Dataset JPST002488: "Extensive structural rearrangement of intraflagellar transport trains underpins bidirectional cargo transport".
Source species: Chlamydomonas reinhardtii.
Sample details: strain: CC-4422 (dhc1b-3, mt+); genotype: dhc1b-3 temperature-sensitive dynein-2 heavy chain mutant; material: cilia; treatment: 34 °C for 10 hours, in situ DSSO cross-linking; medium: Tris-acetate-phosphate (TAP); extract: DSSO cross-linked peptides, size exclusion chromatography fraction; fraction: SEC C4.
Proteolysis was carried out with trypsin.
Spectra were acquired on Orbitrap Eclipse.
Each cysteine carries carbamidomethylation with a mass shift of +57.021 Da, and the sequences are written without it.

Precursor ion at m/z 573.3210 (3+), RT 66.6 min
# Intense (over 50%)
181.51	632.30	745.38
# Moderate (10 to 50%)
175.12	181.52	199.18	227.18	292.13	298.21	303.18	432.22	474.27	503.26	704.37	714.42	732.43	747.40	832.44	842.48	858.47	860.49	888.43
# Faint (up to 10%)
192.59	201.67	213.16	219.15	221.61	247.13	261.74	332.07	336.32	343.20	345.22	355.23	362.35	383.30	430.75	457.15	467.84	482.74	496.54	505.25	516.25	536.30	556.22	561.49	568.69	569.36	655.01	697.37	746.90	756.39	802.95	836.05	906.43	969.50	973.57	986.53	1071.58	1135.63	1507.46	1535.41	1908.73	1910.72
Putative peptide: LLALGTYQLLEAEQR
Assignment confidence: 99%
Precursor error: +0.1 ppm
Backbone bonds with an ion: 11 of 14
Ion assignments: y1 at 175.12, y2 at 303.18, y3 at 432.22, y4 at 503.26, y5 at 632.30, y6 at 745.38, y7 at 858.47, y8 at 986.53, b2 at 227.18, b3 at 298.21, b6 at 569.36, b7 at 732.43, b8 at 860.49, b9 at 973.57, y8-NH3 at 969.50, b7-H2O at 714.42, b8-H2O at 842.48, a2 at 199.18, YQ internal at 292.13, ALGT internal at 343.20, QLL internal at 355.23
Further peaks fit a co-eluting peptide: VGITDAQAMQMVEGLR/3 at m/z 573.62, with y3 at 345.22, y4 at 474.27, y6 at 704.37, b8 at 756.39, y7 at 832.44